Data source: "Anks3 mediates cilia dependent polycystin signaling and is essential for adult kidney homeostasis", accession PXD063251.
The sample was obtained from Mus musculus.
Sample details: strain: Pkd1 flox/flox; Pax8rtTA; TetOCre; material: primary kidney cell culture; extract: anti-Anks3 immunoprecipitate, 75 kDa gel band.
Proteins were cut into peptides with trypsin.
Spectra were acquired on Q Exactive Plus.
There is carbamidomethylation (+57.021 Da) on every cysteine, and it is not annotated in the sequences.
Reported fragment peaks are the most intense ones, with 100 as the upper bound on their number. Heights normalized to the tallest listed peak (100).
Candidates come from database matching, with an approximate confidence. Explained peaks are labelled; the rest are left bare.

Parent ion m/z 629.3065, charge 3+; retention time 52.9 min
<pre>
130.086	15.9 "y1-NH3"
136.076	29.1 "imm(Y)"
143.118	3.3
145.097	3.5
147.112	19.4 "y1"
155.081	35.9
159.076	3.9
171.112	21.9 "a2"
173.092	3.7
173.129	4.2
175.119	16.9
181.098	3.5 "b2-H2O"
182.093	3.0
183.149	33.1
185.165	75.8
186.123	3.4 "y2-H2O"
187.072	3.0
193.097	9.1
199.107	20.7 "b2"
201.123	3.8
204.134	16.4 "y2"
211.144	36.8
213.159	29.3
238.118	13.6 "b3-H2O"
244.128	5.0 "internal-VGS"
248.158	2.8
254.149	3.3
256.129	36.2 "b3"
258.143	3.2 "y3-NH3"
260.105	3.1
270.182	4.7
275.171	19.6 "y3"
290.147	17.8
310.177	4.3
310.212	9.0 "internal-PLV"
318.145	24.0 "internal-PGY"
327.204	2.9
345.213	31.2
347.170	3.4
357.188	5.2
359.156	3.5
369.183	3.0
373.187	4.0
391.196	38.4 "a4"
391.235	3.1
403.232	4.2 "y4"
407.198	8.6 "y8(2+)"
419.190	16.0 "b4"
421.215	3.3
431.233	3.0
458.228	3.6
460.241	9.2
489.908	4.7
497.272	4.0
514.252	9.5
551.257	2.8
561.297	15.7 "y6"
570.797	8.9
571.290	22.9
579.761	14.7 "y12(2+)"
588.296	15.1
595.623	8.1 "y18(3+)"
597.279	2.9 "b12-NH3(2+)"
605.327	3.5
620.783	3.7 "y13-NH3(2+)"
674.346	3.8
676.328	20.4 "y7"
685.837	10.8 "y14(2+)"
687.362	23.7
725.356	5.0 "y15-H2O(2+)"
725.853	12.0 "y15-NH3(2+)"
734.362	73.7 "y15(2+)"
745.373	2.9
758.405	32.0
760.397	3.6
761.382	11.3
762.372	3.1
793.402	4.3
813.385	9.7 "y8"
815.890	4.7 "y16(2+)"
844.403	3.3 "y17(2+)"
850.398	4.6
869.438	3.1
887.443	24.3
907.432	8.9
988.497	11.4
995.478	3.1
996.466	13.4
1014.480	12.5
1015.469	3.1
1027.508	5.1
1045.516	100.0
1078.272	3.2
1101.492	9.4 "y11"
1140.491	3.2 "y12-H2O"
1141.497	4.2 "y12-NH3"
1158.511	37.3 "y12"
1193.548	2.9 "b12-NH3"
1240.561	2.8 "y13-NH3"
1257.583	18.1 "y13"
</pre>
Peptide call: TPGYPLVGSSNHDSAQAGK [near certain, 99%]
Mods: none
Molecular formula: C80H124N24O29
Theoretical neutral mass: 1884.8966 Da
Precursor error: +0.6 ppm
Intensity explained: 44%
Bond coverage: 15 of 18
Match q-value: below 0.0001
Protein: MKIAA0218 protein (Tatdn2, Q571H2)
Position in protein: 431-449
Taxon: Mus musculus
Precursor neutral mass: 1884.898 Da
Likely co-fragmented peptide: VLGTEAVQDPTK (2+), giving b2 = 213.159; b3 = 270.182; y3 = 345.213; y4 = 460.241; y5 = 588.296; y7 = 758.405; y8 = 887.443; y9 = 988.497; y10 = 1045.516